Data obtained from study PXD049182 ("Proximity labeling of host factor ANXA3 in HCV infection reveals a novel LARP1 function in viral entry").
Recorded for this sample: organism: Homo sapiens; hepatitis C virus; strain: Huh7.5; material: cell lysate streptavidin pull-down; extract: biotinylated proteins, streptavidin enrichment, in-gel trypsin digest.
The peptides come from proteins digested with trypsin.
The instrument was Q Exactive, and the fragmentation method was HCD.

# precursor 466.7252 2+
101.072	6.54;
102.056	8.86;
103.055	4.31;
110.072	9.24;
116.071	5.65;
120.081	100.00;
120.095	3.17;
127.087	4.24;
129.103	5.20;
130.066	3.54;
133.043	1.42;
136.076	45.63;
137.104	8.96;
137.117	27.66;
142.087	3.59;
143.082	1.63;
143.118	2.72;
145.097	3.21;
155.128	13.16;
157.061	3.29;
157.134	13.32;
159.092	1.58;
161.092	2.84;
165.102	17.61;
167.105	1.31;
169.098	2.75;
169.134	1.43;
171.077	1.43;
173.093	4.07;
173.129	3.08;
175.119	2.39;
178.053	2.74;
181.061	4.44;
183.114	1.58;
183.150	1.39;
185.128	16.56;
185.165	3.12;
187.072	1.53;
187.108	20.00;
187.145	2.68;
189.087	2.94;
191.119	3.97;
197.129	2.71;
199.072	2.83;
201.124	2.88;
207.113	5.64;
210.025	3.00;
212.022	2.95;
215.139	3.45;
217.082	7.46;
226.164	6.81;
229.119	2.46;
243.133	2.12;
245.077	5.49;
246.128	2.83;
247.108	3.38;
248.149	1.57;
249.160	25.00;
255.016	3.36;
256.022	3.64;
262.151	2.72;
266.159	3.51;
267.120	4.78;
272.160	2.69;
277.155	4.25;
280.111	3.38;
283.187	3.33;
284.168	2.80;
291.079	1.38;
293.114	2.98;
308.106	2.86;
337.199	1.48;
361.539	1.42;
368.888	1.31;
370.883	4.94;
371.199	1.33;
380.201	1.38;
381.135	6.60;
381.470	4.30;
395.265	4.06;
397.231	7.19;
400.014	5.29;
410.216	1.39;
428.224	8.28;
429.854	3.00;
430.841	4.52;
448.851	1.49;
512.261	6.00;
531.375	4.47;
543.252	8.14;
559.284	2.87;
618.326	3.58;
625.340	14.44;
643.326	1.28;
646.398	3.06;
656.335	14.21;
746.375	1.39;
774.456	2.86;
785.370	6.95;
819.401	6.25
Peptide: FC(+57.02)LDNGAK(+8.01) - 98%
Mods: carbamidomethylation on C2 and a heavy SILAC label on K8
Formula: C33[13C]6H61N9[15N]2O13S
Explained intensity: 31%
Bond coverage: 7 of 7
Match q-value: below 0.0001
Source protein: Phosphoglycerate kinase 1 (PGK1, P00558)
Position in protein: 49-56
Residues whose order the peaks leave open: none
Assigned peaks: {"155.13": "y1", "226.16": "y2", "283.19": "y3", "397.23": "y4", "512.26": "y5", "625.34": "y6", "785.37": "y7", "308.11": "b2", "137.12": "y1-18", "266.16": "y3-17", "380.20": "y4-17", "280.11": "a2", "120.08": "immonium F", "133.04": "immonium C(cam)"}